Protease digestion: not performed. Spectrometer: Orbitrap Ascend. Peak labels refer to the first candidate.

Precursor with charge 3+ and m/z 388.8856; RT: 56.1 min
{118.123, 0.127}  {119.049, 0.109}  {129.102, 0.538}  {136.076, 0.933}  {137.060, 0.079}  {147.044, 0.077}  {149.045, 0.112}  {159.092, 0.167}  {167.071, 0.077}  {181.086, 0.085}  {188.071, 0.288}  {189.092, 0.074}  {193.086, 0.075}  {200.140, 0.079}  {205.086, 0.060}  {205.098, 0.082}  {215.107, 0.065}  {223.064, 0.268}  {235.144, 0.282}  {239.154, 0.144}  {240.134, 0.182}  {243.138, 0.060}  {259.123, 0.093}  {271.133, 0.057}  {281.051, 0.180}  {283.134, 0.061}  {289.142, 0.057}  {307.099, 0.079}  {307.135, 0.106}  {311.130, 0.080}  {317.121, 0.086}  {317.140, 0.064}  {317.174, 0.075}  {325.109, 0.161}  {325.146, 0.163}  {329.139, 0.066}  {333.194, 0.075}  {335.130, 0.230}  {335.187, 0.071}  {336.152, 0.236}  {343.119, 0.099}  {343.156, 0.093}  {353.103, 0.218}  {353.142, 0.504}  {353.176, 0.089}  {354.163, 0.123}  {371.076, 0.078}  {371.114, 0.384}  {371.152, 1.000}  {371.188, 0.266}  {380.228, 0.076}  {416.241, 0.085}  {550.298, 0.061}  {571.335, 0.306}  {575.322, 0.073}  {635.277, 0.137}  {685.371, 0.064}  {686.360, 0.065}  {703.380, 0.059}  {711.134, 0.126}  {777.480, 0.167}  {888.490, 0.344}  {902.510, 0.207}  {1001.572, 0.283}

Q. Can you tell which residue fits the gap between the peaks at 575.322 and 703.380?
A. Gap: 128.058 | Match: glutamine (Q) | Residue mass: 128.059

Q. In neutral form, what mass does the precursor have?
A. Neutral mass = 3 × (m/z − 1.00728) = 1163.635 Da.

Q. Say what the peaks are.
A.
136.08: imm. Y
159.09: imm. W
205.10: y1
235.14: a2
333.19: y2
416.24: y6^2+
575.32: y4
685.37: y5-18
686.36: y5-17
703.38: y5
902.51: y7

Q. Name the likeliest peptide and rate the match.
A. YVAKQLEKW
P(correct): 99%
Other contenders: none in contention